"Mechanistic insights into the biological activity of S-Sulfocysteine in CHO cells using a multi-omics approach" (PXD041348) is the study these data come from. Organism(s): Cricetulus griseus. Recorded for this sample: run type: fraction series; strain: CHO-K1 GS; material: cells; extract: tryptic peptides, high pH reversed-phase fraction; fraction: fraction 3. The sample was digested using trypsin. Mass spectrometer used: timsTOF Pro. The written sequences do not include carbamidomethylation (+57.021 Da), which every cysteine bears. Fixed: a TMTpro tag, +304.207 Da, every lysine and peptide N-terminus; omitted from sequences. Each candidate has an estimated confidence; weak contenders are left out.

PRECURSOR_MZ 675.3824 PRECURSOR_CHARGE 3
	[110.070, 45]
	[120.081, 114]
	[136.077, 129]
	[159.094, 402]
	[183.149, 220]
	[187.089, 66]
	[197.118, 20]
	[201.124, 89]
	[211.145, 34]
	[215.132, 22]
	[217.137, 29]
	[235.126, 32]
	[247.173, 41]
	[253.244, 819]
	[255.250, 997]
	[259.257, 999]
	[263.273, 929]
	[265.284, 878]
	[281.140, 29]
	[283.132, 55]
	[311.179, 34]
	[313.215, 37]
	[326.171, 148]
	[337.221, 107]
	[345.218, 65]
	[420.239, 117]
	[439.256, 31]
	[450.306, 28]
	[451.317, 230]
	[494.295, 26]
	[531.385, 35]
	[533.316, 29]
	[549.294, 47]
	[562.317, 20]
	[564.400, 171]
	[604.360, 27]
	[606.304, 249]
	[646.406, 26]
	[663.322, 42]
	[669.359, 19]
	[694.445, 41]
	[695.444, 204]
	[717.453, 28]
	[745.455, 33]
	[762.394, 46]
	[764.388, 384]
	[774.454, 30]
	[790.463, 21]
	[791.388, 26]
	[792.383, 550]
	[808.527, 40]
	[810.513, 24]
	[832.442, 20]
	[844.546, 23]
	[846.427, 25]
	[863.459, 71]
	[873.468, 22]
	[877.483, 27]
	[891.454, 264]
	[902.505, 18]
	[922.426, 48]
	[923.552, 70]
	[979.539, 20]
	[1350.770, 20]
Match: DEGWVPLDIMIK (almost certain, 99%)
Modified residues: only the fixed ones | Elemental formula: C81[13C]14H152N16[15N]4O25S | Calculated monoisotopic mass: 2023.1309 Da | Error: -2.7 ppm | Intensity explained: 31% | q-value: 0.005 | Protein match: Lupus La protein homolog (Ssb, G3GU92) | Residues: 43-54 | Precursor neutral mass: 2023.125 Da | Peptide ends: one end was not made by the enzyme | Stretches of unproven order: E2-G3, P6-L7
Peak assignments: b4 = 792.383, Imm-W = 159.094, a4 = 764.388, b5 = 891.454, b3 = 606.304, y1 = 451.317, y3 = 695.444, y2 = 564.400, int. PLD = 326.171, b1 = 420.239, a5 = 863.459, y5 = 923.552, y4 = 808.527, int. PLDI = 439.256